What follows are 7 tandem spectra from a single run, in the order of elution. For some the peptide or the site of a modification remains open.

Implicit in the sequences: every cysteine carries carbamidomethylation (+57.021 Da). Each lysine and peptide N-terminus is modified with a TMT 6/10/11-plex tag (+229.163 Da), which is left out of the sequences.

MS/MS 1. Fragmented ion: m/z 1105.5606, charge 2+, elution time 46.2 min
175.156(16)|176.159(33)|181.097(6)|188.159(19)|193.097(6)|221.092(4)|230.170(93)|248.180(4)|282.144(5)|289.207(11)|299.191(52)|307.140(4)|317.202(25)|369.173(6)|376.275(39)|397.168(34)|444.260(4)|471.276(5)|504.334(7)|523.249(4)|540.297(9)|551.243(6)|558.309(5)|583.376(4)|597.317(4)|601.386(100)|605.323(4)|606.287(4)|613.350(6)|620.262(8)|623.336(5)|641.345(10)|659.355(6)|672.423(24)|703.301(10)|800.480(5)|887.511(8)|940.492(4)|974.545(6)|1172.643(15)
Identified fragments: [(376.28, "y1 +K"), (504.33, "y2 +Q"), (601.39, "y3 +P"), (672.42, "y4 +A"), (800.48, "y5 +Q"), (887.51, "y6 +S"), (974.55, "y7 +S"), (1172.64, "y9 +PT"), (317.20, "b1 +S"), (471.28, "b3 +PG"), (558.31, "b4 +S"), (659.36, "b5 +T"), (583.38, "y3-H2O"), (540.30, "b4-H2O"), (641.35, "b5-H2O"), (940.49, "b8-H3PO4"), (289.21, "a1"), (230.17, "whole tag")]
Proposed sequence: SPGSTPTT(+79.97)PTSSQAPQK
Est. probability: 60%
Not ruled out: SPGSTPT(+79.97)TPTSSQAPQK [20%]; SPGST(+79.97)PTTPTSSQAPQK [10%]; S(+79.97)PGSTPTTPTSSQAPQK [10%]
The doubt is over which residue is modified.
Measured neutral mass: 2209.107 Da

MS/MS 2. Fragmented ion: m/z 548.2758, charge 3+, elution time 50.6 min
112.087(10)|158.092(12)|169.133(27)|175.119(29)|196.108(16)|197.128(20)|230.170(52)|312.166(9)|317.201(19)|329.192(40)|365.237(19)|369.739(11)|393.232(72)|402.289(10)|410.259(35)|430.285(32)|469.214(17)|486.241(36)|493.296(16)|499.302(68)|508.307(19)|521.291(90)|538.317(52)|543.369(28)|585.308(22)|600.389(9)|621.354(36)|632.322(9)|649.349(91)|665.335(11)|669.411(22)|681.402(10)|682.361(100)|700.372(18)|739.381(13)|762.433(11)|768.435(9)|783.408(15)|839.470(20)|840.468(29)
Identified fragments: [(175.12, "y1 +R"), (393.23, "b1 +Y"), (521.29, "b2 +Q"), (649.35, "b3 +Q"), (762.43, "b4 +I"), (158.09, "y1-NH3"), (486.24, "y4-H3PO4"), (585.31, "y5-H3PO4"), (682.36, "y6-H3PO4"), (783.41, "y7-H3PO4"), (632.32, "b3-NH3"), (365.24, "a1"), (493.30, "a2"), (621.35, "a3"), (169.13, "int. PV-CO"), (197.13, "int. PV"), (112.09, "R-NH3 immonium"), (230.17, "whole tag")]
Proposed sequence: YQQITPVNQS(+79.97)R
Est. probability: 98%
Not ruled out: none close
Error: -1.4 ppm
Measured neutral mass: 1641.806 Da

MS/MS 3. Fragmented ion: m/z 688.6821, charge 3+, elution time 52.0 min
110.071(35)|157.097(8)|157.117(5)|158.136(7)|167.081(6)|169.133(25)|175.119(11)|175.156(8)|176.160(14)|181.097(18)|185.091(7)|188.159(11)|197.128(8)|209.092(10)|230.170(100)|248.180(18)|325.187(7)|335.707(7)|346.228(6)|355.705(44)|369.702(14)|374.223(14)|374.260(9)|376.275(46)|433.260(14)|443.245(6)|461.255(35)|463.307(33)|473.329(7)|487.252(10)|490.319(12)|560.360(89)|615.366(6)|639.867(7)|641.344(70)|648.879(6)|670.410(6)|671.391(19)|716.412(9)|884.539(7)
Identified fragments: [(376.28, "y1 +K"), (463.31, "y2 +S"), (560.36, "y3 +P"), (884.54, "y6 +PVQ"), (374.22, "b2 +GS"), (461.26, "b3 +S"), (670.41, "y4-H2O"), (671.39, "y4-NH3"), (335.71, "y4-H2O++"), (443.25, "b3-H2O"), (641.34, "b5-H3PO4"), (346.23, "a2"), (433.26, "a3"), (157.10, "int. SP-CO"), (167.08, "int. SP-H2O"), (169.13, "int. PV-CO"), (185.09, "int. SP"), (197.13, "int. PV"), (325.19, "int. PVQ"), (230.17, "whole tag")]
Proposed sequence: GSSPT(+79.97)PPCSPVQPSK
Est. probability: 95%
Not ruled out: none close
Error: +3.9 ppm
Measured neutral mass: 2063.024 Da

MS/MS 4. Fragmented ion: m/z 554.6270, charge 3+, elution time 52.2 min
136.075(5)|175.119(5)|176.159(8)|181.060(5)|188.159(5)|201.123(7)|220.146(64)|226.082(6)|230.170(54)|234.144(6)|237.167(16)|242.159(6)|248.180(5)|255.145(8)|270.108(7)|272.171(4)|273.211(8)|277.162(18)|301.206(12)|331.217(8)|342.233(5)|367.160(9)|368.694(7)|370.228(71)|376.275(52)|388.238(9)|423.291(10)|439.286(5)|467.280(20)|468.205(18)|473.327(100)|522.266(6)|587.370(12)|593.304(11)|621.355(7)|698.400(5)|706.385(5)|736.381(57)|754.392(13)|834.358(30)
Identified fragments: [(376.28, "y1 +K"), (473.33, "y2 +P"), (237.17, "y2++"), (587.37, "y3 +N"), (301.21, "b1 +A"), (468.21, "b2 +S(+79.97)"), (834.36, "b6"), (698.40, "y4-NH3"), (370.23, "b2-H3PO4"), (467.28, "b3-H3PO4"), (621.36, "b5-H3PO4"), (736.38, "b6-H3PO4"), (273.21, "a1"), (270.11, "int. PGD"), (367.16, "int. PPGD"), (230.17, "whole tag")]
Proposed sequence: AS(+79.97)PPGDLQNPK
Est. probability: 99%
Not ruled out: none close
Error: +0.0 ppm
Measured neutral mass: 1660.859 Da

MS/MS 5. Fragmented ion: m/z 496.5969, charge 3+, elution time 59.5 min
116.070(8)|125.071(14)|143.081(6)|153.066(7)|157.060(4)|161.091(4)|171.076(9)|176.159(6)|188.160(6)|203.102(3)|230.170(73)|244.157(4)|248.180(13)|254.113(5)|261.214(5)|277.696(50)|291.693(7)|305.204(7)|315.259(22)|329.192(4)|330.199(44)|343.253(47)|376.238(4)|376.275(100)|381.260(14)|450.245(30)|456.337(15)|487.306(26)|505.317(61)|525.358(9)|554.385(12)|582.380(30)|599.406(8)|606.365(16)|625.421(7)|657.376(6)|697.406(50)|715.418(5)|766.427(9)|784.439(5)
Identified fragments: [(376.28, "y1 +K"), (505.32, "y2 +E"), (606.37, "y3 +T"), (343.25, "b1 +L"), (456.34, "b2 +L"), (487.31, "y2-H2O"), (244.16, "y2-H2O++"), (525.36, "b3-H3PO4"), (582.38, "b4-H3PO4"), (697.41, "b5-H3PO4"), (784.44, "b6-H3PO4"), (315.26, "a1"), (230.17, "whole tag")]
Proposed sequence: LLS(+79.97)GDSTEK
Est. probability: 95%
Not ruled out: none close
Error: +0.2 ppm
Measured neutral mass: 1486.769 Da

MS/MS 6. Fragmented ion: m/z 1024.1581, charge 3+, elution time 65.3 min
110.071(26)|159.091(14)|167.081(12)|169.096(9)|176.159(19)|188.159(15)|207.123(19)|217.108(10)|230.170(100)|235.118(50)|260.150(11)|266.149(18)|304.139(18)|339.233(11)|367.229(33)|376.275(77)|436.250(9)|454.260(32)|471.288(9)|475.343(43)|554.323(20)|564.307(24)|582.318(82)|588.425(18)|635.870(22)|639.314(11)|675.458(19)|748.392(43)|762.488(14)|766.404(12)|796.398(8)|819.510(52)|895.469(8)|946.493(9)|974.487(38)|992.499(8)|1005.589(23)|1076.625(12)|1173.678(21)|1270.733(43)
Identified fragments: [(376.28, "y1 +K"), (475.34, "y2 +V"), (588.43, "y3 +I"), (675.46, "y4 +S"), (762.49, "y5 +S"), (819.51, "y6 +G"), (1005.59, "y7 +W"), (1076.63, "y8 +A"), (1173.68, "y9 +P"), (1270.73, "y10 +P"), (635.87, "y10++"), (367.23, "b1 +H"), (454.26, "b2 +S"), (582.32, "b3 +Q"), (766.40, "b5 +PS"), (992.50, "b7 +PE"), (436.25, "b2-H2O"), (564.31, "b3-H2O"), (748.39, "b5-H2O"), (974.49, "b7-H2O"), (339.23, "a1"), (554.32, "a3"), (169.10, "int. PA"), (207.12, "int. PH-CO"), (235.12, "int. PH"), (266.15, "int. PPA"), (110.07, "H immonium"), (159.09, "W immonium"), (230.17, "whole tag")]
Proposed sequence: HSQPSPEPHS(+79.97)PT(+79.97)EPPAWGSSIVK
Est. probability: 80%
Not ruled out: HSQPS(+79.97)PEPHS(+79.97)PTEPPAWGSSIVK [15%]
The doubt is over which residue is modified.
Measured neutral mass: 3069.452 Da

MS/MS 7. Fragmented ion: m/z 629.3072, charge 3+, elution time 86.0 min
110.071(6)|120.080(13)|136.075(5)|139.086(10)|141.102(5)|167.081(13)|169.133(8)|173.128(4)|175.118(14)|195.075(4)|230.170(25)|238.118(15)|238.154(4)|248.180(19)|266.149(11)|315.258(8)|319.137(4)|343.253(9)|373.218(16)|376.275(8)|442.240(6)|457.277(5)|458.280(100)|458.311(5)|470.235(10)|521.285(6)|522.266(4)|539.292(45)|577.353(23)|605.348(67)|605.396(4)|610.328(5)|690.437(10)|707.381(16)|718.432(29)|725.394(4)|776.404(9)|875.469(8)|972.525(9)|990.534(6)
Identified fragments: [(175.12, "y1 +R"), (373.22, "y3 +PT"), (319.14, "y5++ +PS(+79.97)"), (343.25, "b1 +I"), (458.28, "b2 +D"), (605.35, "b3 +F"), (718.43, "b4 +I"), (442.24, "y4-H3PO4"), (539.29, "y5-H3PO4"), (610.33, "y6-H3PO4"), (707.38, "y7-H3PO4"), (315.26, "a1"), (577.35, "a3"), (690.44, "a4"), (266.15, "int. PAP"), (457.28, "int. FIPV"), (120.08, "F immonium"), (230.17, "whole tag")]
Proposed sequence: IDFIPVS(+79.97)PAPS(+79.97)PTR
Est. probability: 99%
Not ruled out: none close
Error: +0.4 ppm
Measured neutral mass: 1884.900 Da

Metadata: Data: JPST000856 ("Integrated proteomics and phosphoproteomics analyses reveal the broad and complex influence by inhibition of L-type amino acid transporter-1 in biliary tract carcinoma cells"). The sample material stems from Homo sapiens. Cells treated with JPH203 for 1 day; proteins digested, TMT-labelled, phosphopeptides enriched by immobilized metal affinity chromatography (IMAC) or whole proteome analysed; fractionated; LC-MS/MS on Q Exactive with MS2-based TMT quantitation. Experimental condition: strain: KKU-100; material: biliary tract cancer cells; extract: IMAC phosphopeptide enrichment. Proteins were cut into peptides with trypsin. These spectra were measured on Q Exactive.